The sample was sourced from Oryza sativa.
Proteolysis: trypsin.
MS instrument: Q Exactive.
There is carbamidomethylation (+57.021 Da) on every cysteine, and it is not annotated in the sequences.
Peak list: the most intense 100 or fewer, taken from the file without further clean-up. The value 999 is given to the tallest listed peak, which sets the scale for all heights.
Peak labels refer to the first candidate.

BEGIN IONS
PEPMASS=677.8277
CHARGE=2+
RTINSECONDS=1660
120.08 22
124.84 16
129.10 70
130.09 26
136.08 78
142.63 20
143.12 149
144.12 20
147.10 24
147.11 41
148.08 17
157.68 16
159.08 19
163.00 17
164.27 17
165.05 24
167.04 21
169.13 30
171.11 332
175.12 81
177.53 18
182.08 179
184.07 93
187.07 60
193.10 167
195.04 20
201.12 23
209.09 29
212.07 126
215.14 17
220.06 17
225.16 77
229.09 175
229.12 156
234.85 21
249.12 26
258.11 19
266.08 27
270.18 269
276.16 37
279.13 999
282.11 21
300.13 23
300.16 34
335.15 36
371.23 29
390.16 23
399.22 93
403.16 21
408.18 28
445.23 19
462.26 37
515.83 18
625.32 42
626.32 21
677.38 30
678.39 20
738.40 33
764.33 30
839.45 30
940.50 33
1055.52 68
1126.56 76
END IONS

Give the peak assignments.
147.11 y1 +K | 276.16 y2 +E | 462.26 y4 +SV | 625.32 y5 +Y | 738.40 y6 +I | 839.45 y7 +T | 940.50 y8 +T | 1055.52 y9 +D | 1126.56 y10 +A | 229.09 b2 +NN | 300.13 b3 +A | 129.10 y1-H2O | 130.09 y1-NH3 | 445.23 y4-NH3 | 212.07 b2-NH3 | 136.08 imm(Y) | 626.32 y5 13C

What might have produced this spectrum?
{"NNADTTIYSVEK": "99%"}

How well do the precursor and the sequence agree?
We calculate m/z 677.8279, so the error is -0.3 ppm.

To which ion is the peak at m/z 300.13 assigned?
m/z: 300.13 | Ion: b3 | Description: the first 3 residues (NNA), charge 1+

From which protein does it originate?
DnaK-type molecular chaperone (Os02g0774300, A0A0P0VQ36), residues 582 to 593.

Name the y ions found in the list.
y1, y2, y4, y5, y6, y7, y8, y9 and y10.